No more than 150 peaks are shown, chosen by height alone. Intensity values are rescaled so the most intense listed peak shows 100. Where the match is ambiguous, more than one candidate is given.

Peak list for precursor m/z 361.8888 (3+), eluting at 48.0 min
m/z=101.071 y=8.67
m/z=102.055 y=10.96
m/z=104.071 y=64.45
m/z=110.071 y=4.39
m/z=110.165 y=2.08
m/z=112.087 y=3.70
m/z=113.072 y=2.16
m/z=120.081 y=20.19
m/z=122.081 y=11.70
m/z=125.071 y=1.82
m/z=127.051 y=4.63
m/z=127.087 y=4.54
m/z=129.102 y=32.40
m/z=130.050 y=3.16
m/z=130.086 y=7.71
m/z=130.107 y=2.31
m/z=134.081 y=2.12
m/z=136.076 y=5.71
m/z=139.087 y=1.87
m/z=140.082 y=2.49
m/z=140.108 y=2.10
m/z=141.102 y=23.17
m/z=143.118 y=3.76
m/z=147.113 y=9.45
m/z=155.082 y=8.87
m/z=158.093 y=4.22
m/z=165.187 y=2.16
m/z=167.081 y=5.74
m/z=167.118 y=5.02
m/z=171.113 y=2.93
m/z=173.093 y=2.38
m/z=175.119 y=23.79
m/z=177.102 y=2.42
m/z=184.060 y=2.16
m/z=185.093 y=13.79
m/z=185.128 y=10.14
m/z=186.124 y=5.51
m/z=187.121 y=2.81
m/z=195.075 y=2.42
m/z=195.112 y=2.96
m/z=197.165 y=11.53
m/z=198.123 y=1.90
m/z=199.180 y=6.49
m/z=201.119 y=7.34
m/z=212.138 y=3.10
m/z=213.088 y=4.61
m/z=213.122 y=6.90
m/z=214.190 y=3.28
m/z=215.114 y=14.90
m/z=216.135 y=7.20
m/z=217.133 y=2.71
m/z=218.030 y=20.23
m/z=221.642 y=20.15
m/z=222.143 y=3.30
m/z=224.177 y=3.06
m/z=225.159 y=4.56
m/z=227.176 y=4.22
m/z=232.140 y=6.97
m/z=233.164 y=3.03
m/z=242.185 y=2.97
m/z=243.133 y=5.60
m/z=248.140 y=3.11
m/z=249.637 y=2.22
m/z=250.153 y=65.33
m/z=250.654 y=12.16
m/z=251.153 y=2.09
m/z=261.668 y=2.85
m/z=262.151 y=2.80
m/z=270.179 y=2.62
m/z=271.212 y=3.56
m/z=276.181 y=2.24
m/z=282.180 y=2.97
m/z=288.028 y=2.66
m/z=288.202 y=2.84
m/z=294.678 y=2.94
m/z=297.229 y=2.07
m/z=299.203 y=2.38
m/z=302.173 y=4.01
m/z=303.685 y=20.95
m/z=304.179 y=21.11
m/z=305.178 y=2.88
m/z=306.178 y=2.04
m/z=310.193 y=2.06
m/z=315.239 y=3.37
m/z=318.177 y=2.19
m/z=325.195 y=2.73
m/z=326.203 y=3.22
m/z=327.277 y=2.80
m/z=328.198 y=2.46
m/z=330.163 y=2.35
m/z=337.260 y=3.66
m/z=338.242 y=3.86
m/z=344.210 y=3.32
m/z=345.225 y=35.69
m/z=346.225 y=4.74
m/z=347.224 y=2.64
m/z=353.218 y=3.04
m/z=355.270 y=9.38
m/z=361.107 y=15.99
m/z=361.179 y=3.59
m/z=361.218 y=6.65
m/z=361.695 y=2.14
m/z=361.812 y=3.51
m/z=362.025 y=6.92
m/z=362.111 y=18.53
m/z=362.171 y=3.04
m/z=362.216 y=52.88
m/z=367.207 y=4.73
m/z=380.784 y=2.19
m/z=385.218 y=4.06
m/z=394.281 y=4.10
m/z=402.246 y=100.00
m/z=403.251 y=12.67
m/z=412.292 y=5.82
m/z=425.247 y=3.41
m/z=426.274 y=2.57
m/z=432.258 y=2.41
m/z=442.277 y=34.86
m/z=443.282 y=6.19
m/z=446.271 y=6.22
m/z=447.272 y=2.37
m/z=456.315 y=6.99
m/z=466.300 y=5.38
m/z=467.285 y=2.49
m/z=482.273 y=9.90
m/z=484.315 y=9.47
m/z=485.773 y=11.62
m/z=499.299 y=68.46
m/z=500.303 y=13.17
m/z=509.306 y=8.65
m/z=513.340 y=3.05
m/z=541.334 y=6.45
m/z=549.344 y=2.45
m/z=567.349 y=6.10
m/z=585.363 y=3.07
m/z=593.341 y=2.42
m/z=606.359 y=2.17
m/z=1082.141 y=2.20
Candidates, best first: no peptide assigned
Precursor neutral mass: 1082.645 Da

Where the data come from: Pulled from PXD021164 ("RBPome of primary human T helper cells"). Species of origin: Homo sapiens. Recorded for this sample: material: CD4+ T helper cells (TH0 culture); treatment: UV crosslinking; extract: oligo-dT RNA interactome capture eluate, RNase treated. The proteins had been digested by trypsin. The spectra come from Q Exactive HF, and fragmentation was by HCD.